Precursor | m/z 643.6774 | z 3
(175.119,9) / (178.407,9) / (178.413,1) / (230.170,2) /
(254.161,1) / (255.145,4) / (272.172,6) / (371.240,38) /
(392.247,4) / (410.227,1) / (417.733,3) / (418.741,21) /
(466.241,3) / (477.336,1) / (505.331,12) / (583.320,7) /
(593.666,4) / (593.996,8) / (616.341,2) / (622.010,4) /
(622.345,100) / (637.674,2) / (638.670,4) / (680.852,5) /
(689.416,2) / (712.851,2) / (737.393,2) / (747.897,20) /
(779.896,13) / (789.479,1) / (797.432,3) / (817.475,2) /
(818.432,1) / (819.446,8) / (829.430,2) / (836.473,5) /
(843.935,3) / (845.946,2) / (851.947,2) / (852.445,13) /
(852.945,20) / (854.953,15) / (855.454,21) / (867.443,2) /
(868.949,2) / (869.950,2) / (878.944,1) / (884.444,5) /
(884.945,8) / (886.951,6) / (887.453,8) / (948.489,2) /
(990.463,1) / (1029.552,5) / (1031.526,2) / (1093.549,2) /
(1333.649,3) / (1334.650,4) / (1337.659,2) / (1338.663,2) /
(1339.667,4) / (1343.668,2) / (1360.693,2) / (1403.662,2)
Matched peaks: y1 +R = 175.119; y2 +P = 272.172; y3 +V = 371.240; y5 +PD = 583.320; y7 +PR = 836.473; y7^2 = 418.741; y12^2 = 712.851; b1 +[TMTpro]-S = 392.247; b2 +L = 505.331; b4 +PS = 689.416; b5 +Q = 817.475; b7 +M[Oxidation]E = 1093.549; b11^2 = 779.896; b12^2 +V = 829.430; y2-H2O = 254.161; y2-NH3 = 255.145; y7-NH3 = 819.446; y7-NH3^2 = 410.227; y8-NH3 = 948.489; y12-CH4SO = 1360.693; y12-CH4SO^2 = 680.852; b7-CH4SO = 1029.552; b13-H2O^2 = 868.949; a2 = 477.336; a5 = 789.479; p-CH4SO^3 = 622.345; p-H2O^3 = 637.674; internal PRPD = 466.241
Leading candidate: [TMTpro]-SLPSQM[Oxidation]EPRPDVPR
ID confidence: secure, 99%
Other possibilities: none in contention
PTMs: a TMTpro tag on the N-terminus and oxidation on M6
Mass error: -0.3 ppm
Cleavages seen: 9 of 13
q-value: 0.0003
From protein: E3 ubiquitin-protein ligase CBL (CBL, P22681)
Protein positions: 623-636
Stretches of unproven order: P3-S4, M6-E7, P8-R9, P10-D11

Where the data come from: The sample originates from Homo sapiens. Experimental condition: strain: HCT116; material: cell lysate; extract: soluble fraction after 48-58 °C heat gradient; multiplexed treatments: water control, O-acetyl-ADP-ribose, ADP-ribose, nicotinamide, NAD, AMP (1 mM each). Protein cleavage by trypsin. Mass spectrometer Orbitrap Fusion Lumos, fragmentation HCD.